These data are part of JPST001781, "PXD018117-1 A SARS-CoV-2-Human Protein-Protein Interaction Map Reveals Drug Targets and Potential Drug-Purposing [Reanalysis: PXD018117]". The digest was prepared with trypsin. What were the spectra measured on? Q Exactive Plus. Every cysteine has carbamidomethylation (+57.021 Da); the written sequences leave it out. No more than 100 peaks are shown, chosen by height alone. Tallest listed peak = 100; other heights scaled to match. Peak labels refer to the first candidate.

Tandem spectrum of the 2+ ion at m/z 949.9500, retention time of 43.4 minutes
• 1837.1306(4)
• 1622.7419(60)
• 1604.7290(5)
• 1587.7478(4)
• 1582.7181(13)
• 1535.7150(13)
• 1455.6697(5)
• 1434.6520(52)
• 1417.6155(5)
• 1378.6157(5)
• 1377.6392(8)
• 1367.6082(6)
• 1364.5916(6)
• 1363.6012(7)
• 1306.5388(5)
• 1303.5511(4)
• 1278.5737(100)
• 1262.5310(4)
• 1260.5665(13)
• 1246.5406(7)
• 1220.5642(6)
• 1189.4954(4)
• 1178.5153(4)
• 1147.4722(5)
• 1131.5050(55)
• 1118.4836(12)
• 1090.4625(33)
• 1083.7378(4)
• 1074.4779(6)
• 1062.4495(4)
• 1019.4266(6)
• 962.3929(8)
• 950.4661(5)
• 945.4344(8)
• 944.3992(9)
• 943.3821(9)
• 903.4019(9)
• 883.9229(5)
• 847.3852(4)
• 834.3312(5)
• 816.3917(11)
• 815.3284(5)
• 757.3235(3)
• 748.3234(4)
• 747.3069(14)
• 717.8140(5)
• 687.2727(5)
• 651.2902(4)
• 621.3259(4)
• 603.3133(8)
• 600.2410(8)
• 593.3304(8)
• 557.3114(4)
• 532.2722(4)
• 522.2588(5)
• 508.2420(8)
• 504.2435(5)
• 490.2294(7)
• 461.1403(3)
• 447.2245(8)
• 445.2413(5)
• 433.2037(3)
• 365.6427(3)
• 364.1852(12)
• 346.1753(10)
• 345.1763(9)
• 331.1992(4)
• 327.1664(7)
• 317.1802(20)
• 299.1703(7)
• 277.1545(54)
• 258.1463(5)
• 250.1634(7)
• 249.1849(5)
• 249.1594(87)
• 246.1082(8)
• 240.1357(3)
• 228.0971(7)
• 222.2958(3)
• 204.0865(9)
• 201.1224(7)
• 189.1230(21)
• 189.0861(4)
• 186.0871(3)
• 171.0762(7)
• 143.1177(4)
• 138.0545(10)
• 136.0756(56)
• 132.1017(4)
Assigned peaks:
1278.5737	y12
249.1594	a2
1622.7419	y16
136.0756	immonium Y
1131.5050	y11
277.1545	b2
1434.6520	y14
189.1230	y2
317.1802	y4
1260.5665	y12-H2O
1582.7181	b14
1535.7150	y15
364.1852	b3
816.3917	y8
346.1753	b3-H2O
345.1763	internal-STGV
1377.6392	y13
945.4344	y9
246.1082	internal-STG
447.2245	b4-H2O
593.3304	a6
603.3133	b6-H2O
171.0762	internal-ST-H2O
299.1703	y4-H2O
228.0971	internal-STG-H2O
201.1224	internal-LS
250.1634	a2 M+1
1220.5642	b11
1074.4779	y10
1367.6082	b12
504.2435	b5-H2O
1417.6155	y14-NH3
445.2413	y5
522.2588	b5
258.1463	internal-TGV
1604.7290	y16-H2O
621.3259	b6
132.1017	y1
189.0861	internal-ST
847.3852	b16-NH3 2+
532.2722	y6
186.0871	internal-QG
240.1357	internal-TGV-H2O
Candidate: YLSTGVFGEEHFSQGAGI
Confidence: 99%
Next best: none in contention
PTMs: none
Molecular formula: C86H123N21O28
Matched intensity: 72%
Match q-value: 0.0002
Observed mass: 1897.885 Da
Order not fixed by the main ion series: Y1-L2, G15-A16